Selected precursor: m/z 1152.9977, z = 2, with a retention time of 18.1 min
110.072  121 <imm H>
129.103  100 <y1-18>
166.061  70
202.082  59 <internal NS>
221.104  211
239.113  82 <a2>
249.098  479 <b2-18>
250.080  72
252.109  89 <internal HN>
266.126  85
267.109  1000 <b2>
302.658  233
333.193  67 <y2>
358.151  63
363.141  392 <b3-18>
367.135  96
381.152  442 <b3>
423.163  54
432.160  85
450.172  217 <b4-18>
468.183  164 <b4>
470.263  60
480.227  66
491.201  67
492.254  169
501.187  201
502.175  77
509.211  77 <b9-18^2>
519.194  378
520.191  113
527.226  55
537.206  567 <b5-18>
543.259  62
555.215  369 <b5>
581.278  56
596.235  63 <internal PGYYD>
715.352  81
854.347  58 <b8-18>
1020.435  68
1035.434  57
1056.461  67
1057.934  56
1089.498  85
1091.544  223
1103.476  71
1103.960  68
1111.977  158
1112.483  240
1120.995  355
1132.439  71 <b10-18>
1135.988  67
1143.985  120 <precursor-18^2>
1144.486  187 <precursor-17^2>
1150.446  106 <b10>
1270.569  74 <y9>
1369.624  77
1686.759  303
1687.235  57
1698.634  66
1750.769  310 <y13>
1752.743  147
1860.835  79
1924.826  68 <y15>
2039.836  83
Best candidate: EHNSSPGYYDGRYWT[Formyl]MWK [35%]; else none of these [65%]
Neutral mass: 2303.981 Da

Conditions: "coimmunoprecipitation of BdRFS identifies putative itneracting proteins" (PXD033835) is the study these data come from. The sample was taken from Brachypodium distachyon. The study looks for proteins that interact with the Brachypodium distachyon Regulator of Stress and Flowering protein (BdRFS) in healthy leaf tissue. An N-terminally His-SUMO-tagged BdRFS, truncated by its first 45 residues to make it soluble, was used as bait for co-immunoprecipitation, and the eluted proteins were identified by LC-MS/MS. Experimental condition: material: leaf; health: healthy; extract: co-immunoprecipitation eluate, in-gel trypsin digest. For digestion, trypsin was used. Spectra were acquired by HCD fragmentation; the instrument was Q Exactive HF.